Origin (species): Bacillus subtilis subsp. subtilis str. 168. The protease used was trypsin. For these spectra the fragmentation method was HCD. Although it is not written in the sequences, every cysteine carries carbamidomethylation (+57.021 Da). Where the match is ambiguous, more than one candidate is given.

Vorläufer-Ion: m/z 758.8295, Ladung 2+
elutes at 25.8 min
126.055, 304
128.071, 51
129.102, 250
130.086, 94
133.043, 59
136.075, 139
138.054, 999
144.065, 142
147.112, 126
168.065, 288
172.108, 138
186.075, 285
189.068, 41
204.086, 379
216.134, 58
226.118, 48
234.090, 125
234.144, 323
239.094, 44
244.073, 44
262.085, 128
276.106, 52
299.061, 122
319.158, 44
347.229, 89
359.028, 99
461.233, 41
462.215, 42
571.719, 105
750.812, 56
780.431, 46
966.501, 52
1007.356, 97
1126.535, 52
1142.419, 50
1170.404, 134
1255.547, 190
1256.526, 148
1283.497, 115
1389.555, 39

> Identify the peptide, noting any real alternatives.
1. CTECGERNYISK (almost certain)

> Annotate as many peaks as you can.
234.14: y2, 129.10: y1-H2O, 136.08: immonium Y, 262.09: b2, 147.11: y1, 234.09: a2, 1283.50: b10, 1007.36: b8, 130.09: y1-NH3, 347.23: y3, 133.04: a1, 216.13: y2-H2O, 1126.54: y9, 966.50: y8, 780.43: y6, 244.07: b2-H2O

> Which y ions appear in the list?
y1, y2, y3, y6, y8 and y9.

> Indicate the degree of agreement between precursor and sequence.
With a calculated m/z of 758.8296, the error comes to -0.1 ppm.